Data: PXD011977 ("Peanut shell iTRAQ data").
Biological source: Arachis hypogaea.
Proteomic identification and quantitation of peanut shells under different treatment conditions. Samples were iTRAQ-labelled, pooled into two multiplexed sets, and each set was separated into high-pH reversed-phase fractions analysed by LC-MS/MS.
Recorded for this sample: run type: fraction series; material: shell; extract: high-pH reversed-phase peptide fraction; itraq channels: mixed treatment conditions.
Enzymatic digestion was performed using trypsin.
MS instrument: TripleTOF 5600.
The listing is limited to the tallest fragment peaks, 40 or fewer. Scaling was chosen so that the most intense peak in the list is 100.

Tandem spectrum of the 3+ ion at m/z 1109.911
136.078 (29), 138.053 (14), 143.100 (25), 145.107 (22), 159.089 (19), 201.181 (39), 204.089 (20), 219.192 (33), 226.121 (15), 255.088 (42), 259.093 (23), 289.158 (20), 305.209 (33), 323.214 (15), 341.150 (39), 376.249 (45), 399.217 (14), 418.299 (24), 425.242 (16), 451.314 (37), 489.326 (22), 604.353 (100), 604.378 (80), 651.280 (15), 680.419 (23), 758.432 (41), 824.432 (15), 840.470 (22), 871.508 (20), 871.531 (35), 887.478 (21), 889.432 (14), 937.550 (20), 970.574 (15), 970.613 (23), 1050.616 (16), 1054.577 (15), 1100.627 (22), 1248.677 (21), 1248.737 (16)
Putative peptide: [+304.2054]-ALDPGLVYDISPQDYFEFLC[+57.0215]TQK[+304.2054]
Match confidence: 0.99
Modified residues: an iTRAQ 8-plex tag on the N-terminus, carbamidomethylation on C20 and an iTRAQ 8-plex tag on K23
Share of listed intensity explained: 40%
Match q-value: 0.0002
Observed mass: 3326.711 Da
Residues the ladder does not order: P4-G5, Y8-D9, I10-E17, F18-L19, T21-Q22
Labelled peaks:
- Y immonium, 136.078
- whole tag, 305.209
- b1, 376.249
- y1, 451.314
- b2, 489.326
- b3, 604.353
- y3, 680.419
- b5, 758.432
- y4, 840.470
- b6, 871.508
- b7, 970.574
- y6, 1100.627
- b9, 1248.677